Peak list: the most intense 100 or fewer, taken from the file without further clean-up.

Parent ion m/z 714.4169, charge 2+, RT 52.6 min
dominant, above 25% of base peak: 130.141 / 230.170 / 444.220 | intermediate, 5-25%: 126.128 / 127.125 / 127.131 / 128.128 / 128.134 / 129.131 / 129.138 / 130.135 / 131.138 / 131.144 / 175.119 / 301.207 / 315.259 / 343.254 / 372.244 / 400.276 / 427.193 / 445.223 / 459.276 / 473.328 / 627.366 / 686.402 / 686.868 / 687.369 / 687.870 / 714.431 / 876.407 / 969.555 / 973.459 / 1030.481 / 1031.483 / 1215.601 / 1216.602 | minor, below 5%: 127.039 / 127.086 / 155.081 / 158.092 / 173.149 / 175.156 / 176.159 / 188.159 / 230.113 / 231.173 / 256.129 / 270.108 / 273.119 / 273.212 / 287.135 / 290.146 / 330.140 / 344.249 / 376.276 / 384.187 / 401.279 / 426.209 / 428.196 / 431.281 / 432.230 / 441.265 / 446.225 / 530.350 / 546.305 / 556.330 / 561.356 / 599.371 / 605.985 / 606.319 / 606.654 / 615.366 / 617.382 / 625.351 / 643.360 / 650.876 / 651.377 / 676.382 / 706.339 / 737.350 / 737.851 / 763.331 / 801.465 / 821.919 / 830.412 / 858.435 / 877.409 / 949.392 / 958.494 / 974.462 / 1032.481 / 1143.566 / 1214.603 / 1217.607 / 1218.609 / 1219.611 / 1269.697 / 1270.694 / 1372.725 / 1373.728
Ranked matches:
* (+229.16)-AASPASPSGPK(+229.16)	99%
Mods: a TMT 6/10/11-plex tag on the N-terminus and a TMT 6/10/11-plex tag on K11; Chemical formula: C57[13C]8H108N14[15N]2O19; Calculated mass: 1426.8186 Da; Mass error: +0.5 ppm; Observed mass: 1426.819 Da; Order taken from the database: S6-P7
Interpreted peaks: 126.13 [reporter] | 127.13 [reporter] | 127.13 [reporter] | 128.13 [reporter] | 128.13 [reporter] | 129.13 [reporter] | 129.14 [reporter] | 130.14 [reporter] | 130.14 [reporter] | 131.14 [reporter] | 131.14 [reporter] | 230.17 [tag ion] | 231.17 [tag ion 13C] | 273.21 [a1] | 301.21 [b1] | 344.25 [a2] | 372.24 [b2] | 376.28 [y1] | 431.28 [a3] | 441.27 [b3-H2O] | 459.28 [b3] | 473.33 [y2] | 530.35 [y3] | 556.33 [b4] | 599.37 [y4-H2O] | 617.38 [y4] | 627.37 [b5] | 801.47 [y6] | 969.56 [y8]

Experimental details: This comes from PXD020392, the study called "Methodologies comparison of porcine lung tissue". Biological source: Sus scrofa domesticus. Protein digestion was performed with trypsin. Precursors were fragmented using HCD; instrument: Orbitrap Fusion Lumos.